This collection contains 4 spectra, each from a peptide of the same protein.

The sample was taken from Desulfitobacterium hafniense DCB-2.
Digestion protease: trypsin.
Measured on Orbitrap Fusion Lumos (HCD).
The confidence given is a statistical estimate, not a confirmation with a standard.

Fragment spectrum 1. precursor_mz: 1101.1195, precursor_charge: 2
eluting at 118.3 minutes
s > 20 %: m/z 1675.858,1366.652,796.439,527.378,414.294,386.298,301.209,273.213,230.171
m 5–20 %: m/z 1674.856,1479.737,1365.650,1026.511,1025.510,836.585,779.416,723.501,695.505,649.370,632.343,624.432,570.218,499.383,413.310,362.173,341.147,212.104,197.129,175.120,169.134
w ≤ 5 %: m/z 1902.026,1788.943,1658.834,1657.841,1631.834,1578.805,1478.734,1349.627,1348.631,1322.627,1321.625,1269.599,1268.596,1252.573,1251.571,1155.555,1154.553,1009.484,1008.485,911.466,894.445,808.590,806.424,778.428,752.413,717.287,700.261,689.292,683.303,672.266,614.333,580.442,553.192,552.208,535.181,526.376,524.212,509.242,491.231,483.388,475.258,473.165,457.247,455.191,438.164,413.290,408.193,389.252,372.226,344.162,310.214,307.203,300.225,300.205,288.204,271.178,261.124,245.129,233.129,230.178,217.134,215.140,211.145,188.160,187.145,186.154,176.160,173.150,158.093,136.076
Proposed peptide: (tmt)-ALLPVIPNENDFPYTIR [confident, 99%]
Annotation:
* 414.294 = b2
* 301.209 = b1
* 796.439 = y6
* 527.378 = b3
* 230.171 = whole tag
* 1366.652 = y11 M+1
* 386.298 = a2
* 273.213 = a1
* 1365.650 = y11
* 723.501 = b5
* 499.383 = a3
* 649.370 = y5
* 570.218 = internal PNEND
* 175.120 = y1
* 1674.856 = y14
* 197.129 = internal PV
* 836.585 = b6
* 632.343 = y5-NH3
* 624.432 = b4
* 169.134 = internal PV-CO
* 1026.511 = y8 M+1
* 695.505 = a5
* 779.416 = y6-NH3
* 341.147 = internal PNE
* 362.173 = internal PYT
* 1025.510 = y8
* 212.104 = internal PN
* 344.162 = internal PYT-H2O
* 310.214 = internal LPV
* 717.287 = internal PNENDF
* 455.191 = internal PNEN
* 261.124 = internal PY
* 288.204 = y2
* 1349.627 = y11-NH3 M+1
* 778.428 = y6-H2O
* 233.129 = internal PY-CO
* 1348.631 = y11-NH3
* 1478.734 = y12
* 1658.834 = y14-NH3 M+1
* 808.590 = a6
* 187.145 = internal TI-CO
* 372.226 = y3-NH3
* 1009.484 = y8-NH3 M+1
* 389.252 = y3
* 1008.485 = y8-NH3
* 1252.573 = y10-NH3 M+1
* 911.466 = y7
* 1657.841 = y14-NH3
* 1155.555 = y9 M+1
* 1154.553 = y9
* 211.145 = internal LP
* 215.140 = internal TI
* 1251.571 = y10-NH3
* 245.129 = internal FP
* 509.242 = internal FPYT
* 894.445 = y7-NH3
* 271.178 = y2-NH3
* 158.093 = y1-NH3
* 217.134 = internal FP-CO
* 1268.596 = y10
* 473.165 = internal NEND
* 475.258 = internal PYTI
* 408.193 = internal FPY
* 136.076 = imm(Y)

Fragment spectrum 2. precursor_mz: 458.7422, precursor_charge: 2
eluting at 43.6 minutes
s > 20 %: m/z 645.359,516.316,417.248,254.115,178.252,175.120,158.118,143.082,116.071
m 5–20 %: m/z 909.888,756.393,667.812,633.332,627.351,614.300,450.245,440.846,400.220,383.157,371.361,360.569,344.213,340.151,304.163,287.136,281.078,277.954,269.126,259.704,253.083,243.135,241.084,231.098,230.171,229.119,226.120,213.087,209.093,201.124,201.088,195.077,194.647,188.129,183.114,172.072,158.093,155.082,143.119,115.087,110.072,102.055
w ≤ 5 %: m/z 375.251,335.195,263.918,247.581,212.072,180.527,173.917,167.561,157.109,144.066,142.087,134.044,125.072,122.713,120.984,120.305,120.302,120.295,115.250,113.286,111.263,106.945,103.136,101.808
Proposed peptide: (ac)-TQEVLER [confident, 99%]
Annotation:
* 175.120 = y1
* 645.359 = y5
* 417.248 = y3
* 516.316 = y4
* 254.115 = b2-H2O
* 116.071 = a1
* 756.393 = y6-NH3
* 287.136 = y2-NH3
* 102.055 = imm(E)
* 304.163 = y2
* 400.220 = y3-NH3
* 158.093 = y1-NH3
* 627.351 = y5-H2O
* 383.157 = b3-H2O
* 157.109 = y1-H2O
* 144.066 = b1

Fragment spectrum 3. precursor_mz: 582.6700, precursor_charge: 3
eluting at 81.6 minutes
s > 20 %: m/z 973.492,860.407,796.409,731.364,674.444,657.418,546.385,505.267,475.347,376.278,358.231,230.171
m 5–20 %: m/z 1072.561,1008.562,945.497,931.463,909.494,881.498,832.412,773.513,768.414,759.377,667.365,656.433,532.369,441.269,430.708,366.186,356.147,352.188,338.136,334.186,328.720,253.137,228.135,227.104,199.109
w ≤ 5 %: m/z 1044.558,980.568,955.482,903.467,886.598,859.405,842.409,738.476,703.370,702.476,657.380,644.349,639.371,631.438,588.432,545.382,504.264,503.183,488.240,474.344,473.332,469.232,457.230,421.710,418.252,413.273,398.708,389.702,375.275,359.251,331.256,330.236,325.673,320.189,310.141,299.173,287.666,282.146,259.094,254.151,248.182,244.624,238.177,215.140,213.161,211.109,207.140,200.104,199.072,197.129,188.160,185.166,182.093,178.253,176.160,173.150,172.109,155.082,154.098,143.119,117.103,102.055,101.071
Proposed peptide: (tmt)-QM(ox)PEEIVQAVK(tmt) [confident, 99%]
Annotation:
* 860.407 = b5
* 505.267 = b2
* 376.278 = y1
* 475.347 = y2
* 546.385 = y3
* 796.409 = b5-CH4SO
* 674.444 = y4
* 973.492 = b6
* 358.231 = b1
* 657.418 = y4-NH3
* 230.171 = whole tag
* 731.364 = b4
* 356.147 = internal PEE
* 909.494 = b6-CH4SO
* 227.104 = internal PE
* 441.269 = b2-CH4SO
* 832.412 = a5
* 773.513 = y5
* 667.365 = b4-CH4SO
* 228.135 = internal VQ
* 945.497 = a6
* 1072.561 = b7
* 656.433 = y4-H2O
* 338.136 = internal PEE-H2O
* 1008.562 = b7-CH4SO
* 199.109 = internal PE-CO
* 330.236 = a1
* 299.173 = internal VQA
* 101.071 = imm(Q)
* 200.104 = internal QA
* 185.166 = internal IV-CO
* 172.109 = internal QA-CO
* 102.055 = imm(E)
* 703.370 = a4
* 238.177 = y2²⁺
* 886.598 = y6
* 213.161 = internal IV
* 259.094 = internal EE
* 359.251 = y1-NH3
* 955.482 = b6-H2O
* 488.240 = b2-NH3
* 469.232 = internal PEEI
* 503.183 = internal M(ox)PEE

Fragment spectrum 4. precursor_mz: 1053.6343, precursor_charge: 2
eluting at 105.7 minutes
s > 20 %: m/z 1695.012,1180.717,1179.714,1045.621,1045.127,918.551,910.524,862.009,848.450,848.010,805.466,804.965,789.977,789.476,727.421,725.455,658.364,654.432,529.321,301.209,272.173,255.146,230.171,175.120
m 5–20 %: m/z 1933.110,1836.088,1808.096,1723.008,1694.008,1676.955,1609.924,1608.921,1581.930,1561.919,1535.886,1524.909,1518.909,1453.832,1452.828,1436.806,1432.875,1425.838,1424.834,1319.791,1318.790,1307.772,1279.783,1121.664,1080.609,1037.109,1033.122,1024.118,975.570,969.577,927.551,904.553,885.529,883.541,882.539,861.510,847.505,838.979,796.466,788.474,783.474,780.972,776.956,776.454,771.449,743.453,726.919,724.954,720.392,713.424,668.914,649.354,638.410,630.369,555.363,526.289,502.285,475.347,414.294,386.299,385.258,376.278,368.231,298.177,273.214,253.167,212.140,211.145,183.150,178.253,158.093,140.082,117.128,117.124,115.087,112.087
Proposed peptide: (tmt)-ALDEIRPISVEVGILPR [confident, 99%]
Annotation:
* 1180.717 = y11 M+1
* 255.146 = y2-NH3
* 1179.714 = y11
* 529.321 = b3
* 658.364 = b4
* 272.173 = y2
* 230.171 = whole tag
* 654.432 = y6
* 301.209 = b1
* 1045.127 = prec-NH3²⁺
* 804.965 = b13²⁺
* 910.524 = b6-NH3
* 175.120 = y1
* 789.476 = y14²⁺
* 724.954 = y13²⁺
* 273.214 = a1
* 927.551 = b6
* 771.449 = b5
* 414.294 = b2
* 726.919 = b11²⁺
* 861.510 = b14²⁺
* 368.231 = y3-NH3
* 385.258 = y3
* 783.474 = y7
* 630.369 = a4
* 158.093 = y1-NH3
* 969.577 = y9
* 1452.828 = b11
* 526.289 = internal PISVE
* 1608.921 = b13
* 883.541 = y8 M+1
* 298.177 = internal PIS
* 555.363 = y5
* 1424.834 = a11
* 882.539 = y8
* 743.453 = a5
* 776.454 = b12²⁺
* 112.087 = imm(R-NH3)
* 1318.790 = y12-NH3
* 386.299 = a2

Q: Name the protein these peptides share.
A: Polyribonucleotide nucleotidyltransferase (pnp, B8FR00).

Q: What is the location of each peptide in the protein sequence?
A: TQEVLER (2-8), QMPEEIVQAVK (243-253), ALDEIRPISVEVGILPR (325-341), ALLPVIPNENDFPYTIR (415-431).

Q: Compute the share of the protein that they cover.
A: That is 52 of 723 residues, so 7%.